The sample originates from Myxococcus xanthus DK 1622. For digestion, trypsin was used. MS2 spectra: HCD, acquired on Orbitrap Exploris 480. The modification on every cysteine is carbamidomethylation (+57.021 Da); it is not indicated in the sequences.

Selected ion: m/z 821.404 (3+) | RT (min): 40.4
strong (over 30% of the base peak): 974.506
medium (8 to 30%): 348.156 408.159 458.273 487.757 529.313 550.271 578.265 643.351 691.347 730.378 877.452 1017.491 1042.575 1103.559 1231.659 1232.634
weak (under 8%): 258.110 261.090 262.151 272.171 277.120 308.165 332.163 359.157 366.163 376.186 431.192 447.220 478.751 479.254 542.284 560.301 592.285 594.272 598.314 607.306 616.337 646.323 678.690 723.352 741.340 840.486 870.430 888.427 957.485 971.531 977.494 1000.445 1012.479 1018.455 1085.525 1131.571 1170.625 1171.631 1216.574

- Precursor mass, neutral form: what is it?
  Evaluating 3 × (m/z − 1.00728) gives 2461.190 Da.

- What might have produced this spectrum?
  TTYLDFFELTQEPFSNAPVSR
Estimated probability: 99%

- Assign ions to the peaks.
  974.506 [y9], 487.757 [y9++], 458.273 [y4], 730.378 [y7], 1103.559 [y10], 348.156 [b3-H2O], 877.452 [y8], 643.351 [y6], 529.313 [y5], 607.306 [y11-H2O++], 594.272 [b5], 957.485 [y9-NH3], 258.110 [int QE], 359.157 [int TQE], 741.340 [b6], 1085.525 [y10-H2O], 262.151 [y2], 479.254 [b4], 478.751 [y9-H2O++], 888.427 [b7], 366.163 [b3], 376.186 [int LDF], 332.163 [int PFS], 277.120 [int FE]

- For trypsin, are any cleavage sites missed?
  None.

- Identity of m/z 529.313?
  The peak at m/z 529.313 is y5: the last 5 residues (APVSR), charge 1+.

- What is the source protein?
  General secretion pathway protein A (MXAN_5765, Q1D0C1), residues 2 to 22.